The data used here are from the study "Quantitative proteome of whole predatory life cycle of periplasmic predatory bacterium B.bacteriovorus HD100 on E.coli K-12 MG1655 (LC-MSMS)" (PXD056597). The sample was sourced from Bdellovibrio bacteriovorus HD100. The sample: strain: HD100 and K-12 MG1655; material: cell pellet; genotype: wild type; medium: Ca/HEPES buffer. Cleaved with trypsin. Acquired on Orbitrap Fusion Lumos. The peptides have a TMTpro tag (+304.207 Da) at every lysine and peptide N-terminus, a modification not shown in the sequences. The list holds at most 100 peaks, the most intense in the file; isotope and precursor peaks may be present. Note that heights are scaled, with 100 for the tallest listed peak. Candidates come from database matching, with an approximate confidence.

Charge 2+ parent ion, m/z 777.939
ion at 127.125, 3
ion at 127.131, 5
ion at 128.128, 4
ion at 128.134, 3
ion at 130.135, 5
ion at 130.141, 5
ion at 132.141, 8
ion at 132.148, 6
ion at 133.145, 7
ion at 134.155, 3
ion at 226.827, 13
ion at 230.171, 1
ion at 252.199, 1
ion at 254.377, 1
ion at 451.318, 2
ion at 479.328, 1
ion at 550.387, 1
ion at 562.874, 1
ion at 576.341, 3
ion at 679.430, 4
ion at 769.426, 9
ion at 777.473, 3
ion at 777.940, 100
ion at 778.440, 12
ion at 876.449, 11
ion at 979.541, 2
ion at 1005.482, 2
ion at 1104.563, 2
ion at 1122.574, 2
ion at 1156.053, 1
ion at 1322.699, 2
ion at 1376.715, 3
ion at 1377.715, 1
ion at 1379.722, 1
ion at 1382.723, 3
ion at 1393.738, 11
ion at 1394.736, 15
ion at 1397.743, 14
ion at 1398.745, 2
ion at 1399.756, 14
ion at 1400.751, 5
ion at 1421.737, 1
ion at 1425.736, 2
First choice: RDANDEVK
Certainty: 0.95
Alternative assignments: none
PTMs: only the fixed ones
Elemental formula: C53[13C]14H113N15[15N]4O22
Monoisotopic mass: 1553.8659 Da
Cleavages seen: 4 of 7
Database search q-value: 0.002
Organism: Bdellovibrio bacteriovorus
Neutral mass: 1553.863 Da
Residues whose order the peaks leave open: R1-D2, A3-D5
Peak identities:
reporter	127.13
reporter	127.13
reporter	128.13
reporter	128.13
reporter	130.14
reporter	130.14
reporter	132.14
reporter	132.15
reporter	133.15
reporter	134.16
y_1+	451.32
y_2+	550.39
b_2+	576.34
y_3+	679.43
precursor-NH3++	769.43
precursor++	777.94
precursor++ iso1	778.44
b_5+	876.45
y_6+	979.54
b_6+	1005.48
b_7+	1104.56